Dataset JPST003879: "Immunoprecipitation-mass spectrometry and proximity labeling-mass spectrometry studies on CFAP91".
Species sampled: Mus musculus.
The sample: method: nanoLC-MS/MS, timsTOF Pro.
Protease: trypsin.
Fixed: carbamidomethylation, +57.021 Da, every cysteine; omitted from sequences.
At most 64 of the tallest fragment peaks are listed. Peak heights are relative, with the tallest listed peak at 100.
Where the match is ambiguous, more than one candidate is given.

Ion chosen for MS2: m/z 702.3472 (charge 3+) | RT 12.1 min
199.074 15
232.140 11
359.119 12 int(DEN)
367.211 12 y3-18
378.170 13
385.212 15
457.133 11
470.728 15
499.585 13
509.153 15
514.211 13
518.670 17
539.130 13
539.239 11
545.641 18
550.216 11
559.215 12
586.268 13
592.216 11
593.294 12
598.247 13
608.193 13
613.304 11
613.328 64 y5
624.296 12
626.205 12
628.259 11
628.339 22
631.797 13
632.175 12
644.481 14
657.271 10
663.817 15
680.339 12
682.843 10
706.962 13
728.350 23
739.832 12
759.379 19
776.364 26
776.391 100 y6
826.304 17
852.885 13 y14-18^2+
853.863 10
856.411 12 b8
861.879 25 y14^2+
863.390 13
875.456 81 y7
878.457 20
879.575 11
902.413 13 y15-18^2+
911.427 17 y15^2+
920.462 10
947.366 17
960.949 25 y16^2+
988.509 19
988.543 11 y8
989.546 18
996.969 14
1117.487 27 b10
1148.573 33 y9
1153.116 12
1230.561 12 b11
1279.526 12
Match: LAVVDENDTCLVYDIHTK
Chance of being right: 99%
Modifications: only the fixed ones
Theoretical neutral mass: 2104.0147 Da
Precursor error: +2.4 ppm
Matched intensity: 40%
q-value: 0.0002
Taxon: Mus musculus
Stretches of unproven order: L1-A2, D5-D8, D14-K18